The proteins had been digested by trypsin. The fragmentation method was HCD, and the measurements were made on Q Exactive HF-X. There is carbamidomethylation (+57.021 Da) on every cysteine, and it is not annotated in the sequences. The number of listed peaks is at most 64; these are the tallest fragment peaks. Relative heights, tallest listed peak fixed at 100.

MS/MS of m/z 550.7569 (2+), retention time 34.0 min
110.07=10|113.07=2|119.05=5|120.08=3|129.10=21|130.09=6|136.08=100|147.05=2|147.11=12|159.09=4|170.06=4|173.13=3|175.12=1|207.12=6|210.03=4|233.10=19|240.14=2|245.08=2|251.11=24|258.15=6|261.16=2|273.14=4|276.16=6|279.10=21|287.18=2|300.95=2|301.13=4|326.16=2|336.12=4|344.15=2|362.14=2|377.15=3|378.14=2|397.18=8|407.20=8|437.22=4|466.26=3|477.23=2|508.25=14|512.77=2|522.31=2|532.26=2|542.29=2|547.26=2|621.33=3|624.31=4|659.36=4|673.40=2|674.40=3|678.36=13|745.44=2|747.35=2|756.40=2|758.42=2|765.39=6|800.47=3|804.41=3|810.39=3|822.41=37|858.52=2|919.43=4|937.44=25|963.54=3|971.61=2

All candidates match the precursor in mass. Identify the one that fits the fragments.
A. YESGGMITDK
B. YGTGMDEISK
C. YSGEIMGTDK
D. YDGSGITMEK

YDGSGITMEK, choice D. The number of matched b and y ions is 2 for A, 2 for B, 4 for C and 11 for D.

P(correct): 99%
Peak annotations: 147.11 [y(1) +K], 276.16 [y(2) +E], 407.20 [y(3) +M], 508.25 [y(4) +T], 621.33 [y(5) +I], 678.36 [y(6) +G], 765.39 [y(7) +S], 822.41 [y(8) +G], 937.44 [y(9) +D], 279.10 [b(2) +YD], 336.12 [b(3) +G], 129.10 [y(1)-H2O], 130.09 [y(1)-NH3], 258.15 [y(2)-H2O], 919.43 [y(9)-H2O], 251.11 [a(2)], 362.14 [internal-TME], 136.08 [immonium Y]